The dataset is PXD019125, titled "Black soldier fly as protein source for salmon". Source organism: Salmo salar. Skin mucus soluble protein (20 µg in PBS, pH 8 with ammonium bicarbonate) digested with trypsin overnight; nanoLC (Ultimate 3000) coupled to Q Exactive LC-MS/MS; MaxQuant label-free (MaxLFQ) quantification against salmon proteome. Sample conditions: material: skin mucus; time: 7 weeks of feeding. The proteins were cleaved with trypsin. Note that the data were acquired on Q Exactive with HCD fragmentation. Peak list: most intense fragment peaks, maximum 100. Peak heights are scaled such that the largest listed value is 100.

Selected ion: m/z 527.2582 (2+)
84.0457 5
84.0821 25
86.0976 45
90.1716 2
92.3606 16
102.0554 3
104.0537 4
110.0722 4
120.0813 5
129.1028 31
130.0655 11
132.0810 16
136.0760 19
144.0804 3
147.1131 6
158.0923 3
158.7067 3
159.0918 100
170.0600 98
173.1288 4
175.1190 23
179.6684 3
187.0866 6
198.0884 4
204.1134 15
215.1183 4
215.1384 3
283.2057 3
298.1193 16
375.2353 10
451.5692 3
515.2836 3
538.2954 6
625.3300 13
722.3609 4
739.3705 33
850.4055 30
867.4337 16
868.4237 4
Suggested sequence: WQNSYSIR
Probability correct: 0.99
Calculated mass: 1052.5039 Da
Precursor mass error: -2.0 ppm
Cleavages seen: 6 of 7
Residues the ladder does not order: S6-I7
Fragment assignments: 84.0457 = immonium Q-NH3 | 86.0976 = immonium L/I | 136.0760 = immonium Y | 158.0923 = y1-NH3 | 159.0918 = immonium W | 175.1190 = y1 | 298.1193 = b2-NH3 | 375.2353 = y3 | 538.2954 = y4 | 625.3300 = y5 | 739.3705 = y6 | 850.4055 = y7-NH3 | 867.4337 = y7